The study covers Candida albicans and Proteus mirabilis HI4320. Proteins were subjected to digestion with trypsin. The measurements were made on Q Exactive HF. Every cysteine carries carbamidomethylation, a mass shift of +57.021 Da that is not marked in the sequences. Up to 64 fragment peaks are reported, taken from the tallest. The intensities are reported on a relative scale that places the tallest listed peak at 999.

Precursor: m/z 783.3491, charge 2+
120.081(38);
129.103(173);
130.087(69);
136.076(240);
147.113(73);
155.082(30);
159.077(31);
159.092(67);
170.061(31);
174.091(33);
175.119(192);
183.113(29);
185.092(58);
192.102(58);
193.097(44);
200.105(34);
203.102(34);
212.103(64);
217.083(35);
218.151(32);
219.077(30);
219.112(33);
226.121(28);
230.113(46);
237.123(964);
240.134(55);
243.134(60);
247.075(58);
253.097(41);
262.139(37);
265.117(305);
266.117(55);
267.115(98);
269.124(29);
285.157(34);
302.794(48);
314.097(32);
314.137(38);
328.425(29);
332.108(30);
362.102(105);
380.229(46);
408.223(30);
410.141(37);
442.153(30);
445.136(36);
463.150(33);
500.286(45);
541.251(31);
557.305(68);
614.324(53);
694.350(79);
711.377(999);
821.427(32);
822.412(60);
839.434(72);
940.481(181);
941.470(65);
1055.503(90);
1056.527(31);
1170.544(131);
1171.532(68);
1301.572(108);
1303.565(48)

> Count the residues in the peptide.
14 residues.

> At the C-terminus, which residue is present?
R, that is, arginine.

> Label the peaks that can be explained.
136.08  immonium Y
155.08  int PG
175.12  y1
212.10  int PGG
217.08  int DT
219.08  int MD-CO
230.11  int TQ
237.12  a2
247.08  int MD
265.12  b2
314.10  int DDT-H2O
332.11  int DDT
362.10  int MDD
408.22  int PGGPV
463.15  int MDDT
500.29  y4
557.31  y5
614.32  y6
694.35  y7-NH3
711.38  y7
821.43  y8-H2O
822.41  y8-NH3
839.43  y8
940.48  y9
1055.50  y10
1170.54  y11
1301.57  y12

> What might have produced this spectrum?
#1 TYMDDTQPGGPVER | 99%

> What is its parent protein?
site-specific DNA-methyltransferase (adenine-specific) (PMI2479, B4EWU6, Proteus mirabilis), residues 1614 to 1627.

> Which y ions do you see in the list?
y1, y4, y5, y6, y7, y8, y9, y10, y11 and y12.

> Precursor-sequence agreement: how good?
Compared with the calculated m/z (783.3487), the error amounts to +0.6 ppm.